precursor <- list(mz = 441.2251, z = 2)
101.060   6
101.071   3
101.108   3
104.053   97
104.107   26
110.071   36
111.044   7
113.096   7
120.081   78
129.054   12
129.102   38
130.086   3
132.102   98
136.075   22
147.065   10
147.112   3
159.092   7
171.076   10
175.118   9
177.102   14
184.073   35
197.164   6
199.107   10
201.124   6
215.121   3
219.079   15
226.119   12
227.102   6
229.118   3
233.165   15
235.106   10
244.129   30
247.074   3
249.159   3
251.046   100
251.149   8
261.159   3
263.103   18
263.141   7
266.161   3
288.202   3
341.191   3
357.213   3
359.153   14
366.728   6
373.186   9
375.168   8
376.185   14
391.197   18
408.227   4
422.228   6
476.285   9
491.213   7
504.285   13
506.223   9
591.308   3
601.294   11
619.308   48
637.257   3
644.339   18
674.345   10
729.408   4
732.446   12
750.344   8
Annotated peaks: y1 +L at 132.102; y2 +M at 263.141; b2 +KD at 244.129; b3 +F at 391.197; b4 +L at 504.285; b5 +D at 619.308; b6 +M at 750.344; b2-H2O at 226.119; b2-NH3 at 227.102; b3-H2O at 373.186; b5-H2O at 601.294; a1 at 101.108; a4 at 476.285; LD-CO internal at 201.124; DM-CO internal at 219.079; LD internal at 229.118; FL-CO internal at 233.165; DF-CO internal at 235.106; DM internal at 247.074; FL internal at 261.159; DF internal at 263.103; DFL internal at 376.185; DFLD internal at 491.213; Imm-M at 104.053; Imm-F at 120.081
Sequence: KDFLDML [very likely, 95%]
Molecular formula: C40H64N8O12S | Monoisotopic mass: 880.4364 Da | Precursor error: -0.9 ppm | Share of listed intensity explained: 53% | Bond coverage: 5 of 6 | Cleavage: one end was not made by the enzyme | Residues the ladder does not order: K1-D2

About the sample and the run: Sample: Drosophila melanogaster. Proteolytic enzyme: trypsin. Instrument and fragmentation method: Q Exactive, HCD.